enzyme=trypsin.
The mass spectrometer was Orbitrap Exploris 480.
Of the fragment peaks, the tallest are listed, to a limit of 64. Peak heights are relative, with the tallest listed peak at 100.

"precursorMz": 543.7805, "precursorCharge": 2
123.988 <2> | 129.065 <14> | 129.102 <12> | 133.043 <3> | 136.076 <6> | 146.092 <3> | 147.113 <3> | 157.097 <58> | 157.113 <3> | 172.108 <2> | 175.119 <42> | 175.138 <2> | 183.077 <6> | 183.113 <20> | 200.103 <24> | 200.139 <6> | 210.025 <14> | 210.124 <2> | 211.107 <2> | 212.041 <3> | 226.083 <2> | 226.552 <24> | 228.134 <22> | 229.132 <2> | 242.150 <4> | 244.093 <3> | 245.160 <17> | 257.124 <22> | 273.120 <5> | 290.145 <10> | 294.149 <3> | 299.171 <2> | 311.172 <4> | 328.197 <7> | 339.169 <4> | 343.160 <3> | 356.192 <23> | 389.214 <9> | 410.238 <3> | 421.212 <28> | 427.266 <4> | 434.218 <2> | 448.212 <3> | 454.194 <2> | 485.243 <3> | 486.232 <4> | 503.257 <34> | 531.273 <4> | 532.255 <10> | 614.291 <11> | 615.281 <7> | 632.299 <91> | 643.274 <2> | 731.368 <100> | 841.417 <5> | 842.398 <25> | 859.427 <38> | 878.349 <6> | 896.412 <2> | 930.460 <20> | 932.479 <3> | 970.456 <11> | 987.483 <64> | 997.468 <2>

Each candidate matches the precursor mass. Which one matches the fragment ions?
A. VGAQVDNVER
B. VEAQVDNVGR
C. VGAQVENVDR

Best fit: C
Matched b and y ions stand at 9 for A, 2 for B and 12 for C.

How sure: 99%
Labelled peaks: int. GA = 129.065 | a2 = 129.102 | b2 = 157.097 | int. AQ-CO = 172.108 | y1 = 175.119 | int. AQ = 200.103 | a3 = 200.139 | b3-H2O = 210.124 | int. EN-H2O = 226.083 | b3 = 228.134 | int. EN = 244.093 | int. GAQ = 257.124 | y2-NH3 = 273.120 | y2 = 290.145 | int. AQV = 299.171 | a4 = 328.197 | b4-NH3 = 339.169 | int. VEN = 343.160 | b4 = 356.192 | y3 = 389.214 | y7-H2O++ = 421.212 | y4-H2O = 485.243 | y4-NH3 = 486.232 | y4 = 503.257 | y5-H2O = 614.291 | y5 = 632.299 | y6 = 731.368 | y7-H2O = 841.417 | y7-NH3 = 842.398 | y7 = 859.427 | y8 = 930.460 | y9-NH3 = 970.456 | y9 = 987.483